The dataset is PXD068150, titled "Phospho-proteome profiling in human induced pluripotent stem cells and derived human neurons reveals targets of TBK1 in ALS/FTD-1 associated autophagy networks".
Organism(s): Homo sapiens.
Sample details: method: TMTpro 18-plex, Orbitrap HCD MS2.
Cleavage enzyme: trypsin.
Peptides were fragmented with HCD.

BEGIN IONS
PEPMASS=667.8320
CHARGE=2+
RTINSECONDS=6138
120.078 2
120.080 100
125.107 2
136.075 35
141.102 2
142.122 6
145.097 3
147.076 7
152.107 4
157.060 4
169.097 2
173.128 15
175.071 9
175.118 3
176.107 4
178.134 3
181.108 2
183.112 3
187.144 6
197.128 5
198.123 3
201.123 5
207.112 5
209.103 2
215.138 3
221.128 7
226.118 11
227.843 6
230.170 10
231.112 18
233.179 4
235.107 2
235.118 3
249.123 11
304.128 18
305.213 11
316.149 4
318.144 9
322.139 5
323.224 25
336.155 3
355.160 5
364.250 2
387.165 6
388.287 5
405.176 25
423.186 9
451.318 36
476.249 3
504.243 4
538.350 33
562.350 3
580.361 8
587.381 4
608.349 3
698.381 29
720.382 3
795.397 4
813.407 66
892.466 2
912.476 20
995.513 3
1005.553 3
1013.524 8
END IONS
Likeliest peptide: SSFTVDC(cam)SK(tmtpro)
Probability correct: 99%
Monoisotopic mass: 1333.6509 Da
Error: -1.1 ppm
Share of listed intensity explained: 71%
Bonds covered: 7 of 8
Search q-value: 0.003
Protein: Filamin-A (FLNA, P21333)
Precursor neutral mass: 1333.649 Da
Order not shown by the fragments: none
Labelled peaks: imm(F) = 120.08, y4 = 813.41, y1 = 451.32, y2 = 538.35, y3 = 698.38, b4-H2O = 405.18, y5 = 912.48, b3-H2O = 304.13, internal-FT-H2O = 231.11, internal-TV-CO = 173.13, whole tag = 305.21, internal-FT = 249.12, b2 = 175.07, b4 = 423.19, internal-SFT-H2O = 318.14, y6 = 1013.52, a2 = 147.08, internal-FT-CO = 221.13, internal-TV = 201.12, internal-SF-CO = 207.11, b3 = 322.14, b2-H2O = 157.06, internal-TVD = 316.15, y4-H2O = 795.40, b5-H2O = 504.24, internal-SFT = 336.16, internal-TV-H2O = 183.11, y6-H2O = 995.51, internal-SF = 235.11